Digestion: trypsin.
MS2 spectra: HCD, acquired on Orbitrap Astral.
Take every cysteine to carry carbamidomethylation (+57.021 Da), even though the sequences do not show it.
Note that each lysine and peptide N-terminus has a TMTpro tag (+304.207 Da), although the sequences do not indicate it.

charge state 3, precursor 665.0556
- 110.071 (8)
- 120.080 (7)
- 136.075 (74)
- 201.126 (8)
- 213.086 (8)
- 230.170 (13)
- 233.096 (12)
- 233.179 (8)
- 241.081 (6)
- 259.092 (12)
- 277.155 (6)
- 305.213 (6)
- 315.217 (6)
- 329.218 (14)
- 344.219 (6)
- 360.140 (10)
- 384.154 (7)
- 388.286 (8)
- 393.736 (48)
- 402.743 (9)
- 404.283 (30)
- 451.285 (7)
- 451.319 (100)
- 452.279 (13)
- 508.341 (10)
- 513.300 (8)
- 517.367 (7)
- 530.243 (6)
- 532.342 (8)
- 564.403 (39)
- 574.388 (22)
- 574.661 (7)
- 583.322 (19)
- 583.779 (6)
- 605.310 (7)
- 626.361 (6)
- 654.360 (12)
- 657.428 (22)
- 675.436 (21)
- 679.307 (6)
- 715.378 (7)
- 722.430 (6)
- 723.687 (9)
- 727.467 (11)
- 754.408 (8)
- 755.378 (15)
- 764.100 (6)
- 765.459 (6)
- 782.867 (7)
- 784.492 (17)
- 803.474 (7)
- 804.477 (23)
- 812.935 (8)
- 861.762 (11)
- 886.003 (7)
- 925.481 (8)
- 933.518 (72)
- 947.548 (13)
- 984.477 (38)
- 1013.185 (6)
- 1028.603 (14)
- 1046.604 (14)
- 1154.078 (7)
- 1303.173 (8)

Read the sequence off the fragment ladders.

A neutral mass of 1992.145 Da follows from the precursor at m/z 665.0556 with charge 3+.

The y ladder begins at 19.018 (water plus a proton) and is read from the C-terminus:
y1 451.319: +432.301 = K(+304.21)
y2 564.403: +113.084 = L/I
y3 727.467: +163.064 = Y
y4 784.492: +57.025 = G
y5 947.548: +163.056 = Y
Subtracting the last y ion from MH+: 1045.60 = a stretch of undetermined residues

From the N-terminus, the b series, with one proton (1.007) as its origin:
b1 404.283: +403.276 = V with the terminal +304.21
b2 517.367: +113.084 = L/I
b3 574.388: +57.021 = G
b4 675.436: +101.048 = T
b5 804.477: +129.041 = E
b6 933.518: +129.041 = E
b7 1046.604: +113.086 = L/I

The peptide assignment is VLGTEELYGYLK, for which the calculated mass is 1992.143 Da. Caveat: nothing in these steps tells L from I.

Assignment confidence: 99%
Peak labels: y1 = 451.319, y2 = 564.403, y3 = 727.467, y4 = 784.492, y5 = 947.548, b1 = 404.283, b2 = 517.367, b3 = 574.388, b4 = 675.436, b5 = 804.477, b6 = 933.518, b7 = 1046.604, b4-H2O = 657.428, b7-H2O = 1028.603, internal EE-H2O = 241.081, internal EE = 259.092, internal LY = 277.155, internal TEE = 360.140, internal YGY = 384.154, imm Y = 136.075, tag ion = 305.213